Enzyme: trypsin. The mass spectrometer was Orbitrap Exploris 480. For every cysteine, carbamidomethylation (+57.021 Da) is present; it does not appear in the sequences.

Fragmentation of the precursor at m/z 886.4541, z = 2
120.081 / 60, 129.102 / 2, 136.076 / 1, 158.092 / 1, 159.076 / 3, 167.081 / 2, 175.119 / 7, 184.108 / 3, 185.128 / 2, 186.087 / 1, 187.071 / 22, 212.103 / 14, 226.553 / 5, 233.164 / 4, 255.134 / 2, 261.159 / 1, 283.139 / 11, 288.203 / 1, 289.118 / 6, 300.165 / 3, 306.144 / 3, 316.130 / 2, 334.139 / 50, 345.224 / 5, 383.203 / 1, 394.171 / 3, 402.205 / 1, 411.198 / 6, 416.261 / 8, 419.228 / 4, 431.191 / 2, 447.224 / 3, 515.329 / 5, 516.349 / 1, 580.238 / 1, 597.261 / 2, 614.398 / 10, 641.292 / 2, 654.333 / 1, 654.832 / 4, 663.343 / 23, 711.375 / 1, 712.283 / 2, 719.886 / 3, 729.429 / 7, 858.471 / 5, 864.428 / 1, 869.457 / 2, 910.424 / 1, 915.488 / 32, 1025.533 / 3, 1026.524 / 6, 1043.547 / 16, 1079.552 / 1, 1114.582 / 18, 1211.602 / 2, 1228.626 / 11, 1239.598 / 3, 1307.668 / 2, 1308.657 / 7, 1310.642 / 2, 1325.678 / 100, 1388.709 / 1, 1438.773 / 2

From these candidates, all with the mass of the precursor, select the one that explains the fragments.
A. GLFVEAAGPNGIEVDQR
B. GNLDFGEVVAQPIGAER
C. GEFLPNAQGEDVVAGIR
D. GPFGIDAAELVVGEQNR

C
How many b and y ions does each candidate match? 1 for A, 1 for B, 19 for C and 3 for D.

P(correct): 0.99
Assignments: 1325.678 = y_13, 120.081 = imm(F), 334.139 = b_3, 915.488 = y_9, 663.343 = y_13²⁺, 187.071 = b_2, 1114.582 = y_11, 1043.547 = y_10, 212.103 = PN internal, 1228.626 = y_12, 283.139 = PNA internal, 614.398 = y_6, 416.261 = y_4, 175.119 = y_1, 729.429 = y_7, 1308.657 = y_13-NH3, 1026.524 = y_10-NH3, 411.198 = PNAQ internal, 345.224 = y_3, 515.329 = y_5, 858.471 = y_8, 233.164 = FL-CO internal, 419.228 = a_4, 654.832 = y_13-NH3²⁺, 1025.533 = y_10-H2O, 719.886 = y_14²⁺, 159.076 = a_2, 447.224 = b_4, 184.108 = PN-CO internal, 306.144 = a_3, 1438.773 = y_14, 1307.668 = y_13-H2O, 597.261 = PNAQGE internal, 316.130 = b_3-H2O, 1211.602 = y_12-NH3, 641.292 = b_6-NH3, 654.333 = y_13-H2O²⁺, 261.159 = FL internal, 288.203 = y_2, 186.087 = NA internal, 158.092 = y_1-NH3, 711.375 = y_14-NH3²⁺